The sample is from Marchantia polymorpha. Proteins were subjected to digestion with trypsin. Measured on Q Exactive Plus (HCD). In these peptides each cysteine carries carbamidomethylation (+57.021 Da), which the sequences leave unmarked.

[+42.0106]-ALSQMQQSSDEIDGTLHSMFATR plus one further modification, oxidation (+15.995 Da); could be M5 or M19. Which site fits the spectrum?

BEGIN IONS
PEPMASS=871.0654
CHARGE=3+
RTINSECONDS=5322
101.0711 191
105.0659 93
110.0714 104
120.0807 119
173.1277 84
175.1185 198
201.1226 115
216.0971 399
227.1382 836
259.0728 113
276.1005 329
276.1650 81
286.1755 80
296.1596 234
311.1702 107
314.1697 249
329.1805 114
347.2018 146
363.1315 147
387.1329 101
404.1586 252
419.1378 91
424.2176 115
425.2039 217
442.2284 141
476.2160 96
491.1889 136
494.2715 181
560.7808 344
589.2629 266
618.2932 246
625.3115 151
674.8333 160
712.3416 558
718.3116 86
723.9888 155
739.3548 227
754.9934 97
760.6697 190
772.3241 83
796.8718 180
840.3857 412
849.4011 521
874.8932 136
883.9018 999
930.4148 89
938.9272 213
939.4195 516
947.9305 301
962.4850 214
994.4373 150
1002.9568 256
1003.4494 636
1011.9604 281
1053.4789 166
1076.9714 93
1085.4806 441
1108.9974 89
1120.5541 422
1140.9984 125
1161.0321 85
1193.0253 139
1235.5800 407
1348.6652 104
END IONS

Site = M5; peptide = [+42.0106]-ALSQM[+15.9949]QQSSDEIDGTLHSMFATR. What is seen for y6+ at 712.3416, y7+ at 849.4011 and y16++ at 883.9018 fits M5 and does not fit M19.

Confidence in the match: confident
Explained peaks: imm(Q) (101.0711); imm(H) (110.0714); imm(F) (120.0807); internal-LS-CO (173.1277); y1+ (175.1185); internal-LS (201.1226); internal-SQ (216.0971); b2+ (227.1382); internal-QM[+15.9949] (276.1005); y2+ (276.1650); a3+ (286.1755); b3-H2O+ (296.1596); internal-LSQ-H2O (311.1702); b3+ (314.1697); internal-LSQ (329.1805); y3+ (347.2018); internal-SQM[+15.9949] (363.1315); internal-QM[+15.9949]Q (404.1586); internal-SSDE (419.1378); b4-H2O+ (424.2176); y7++ (425.2039); b4+ (442.2284); internal-LSQM[+15.9949] (476.2160); internal-SQM[+15.9949]Q (491.1889); y4+ (494.2715); y10++ (560.7808); b5+ (589.2629); y11++ (618.2932); y5+ (625.3115); y12++ (674.8333); y6+ (712.3416); y13++ (739.3548); y14++ (796.8718); y15++ (840.3857); y7+ (849.4011); y16-H2O++ (874.8932); y16++ (883.9018); y17-H2O++ (938.9272); y17-NH3++ (939.4195); y17++ (947.9305); y8+ (962.4850); y18-H2O++ (1002.9568); y18-NH3++ (1003.4494); y18++ (1011.9604); y19-CH4SO++ (1053.4789); y19-NH3++ (1076.9714); y19++ (1085.4806); y10+ (1120.5541); y20-NH3++ (1140.9984); y21++ (1193.0253); y11+ (1235.5800); y12+ (1348.6652)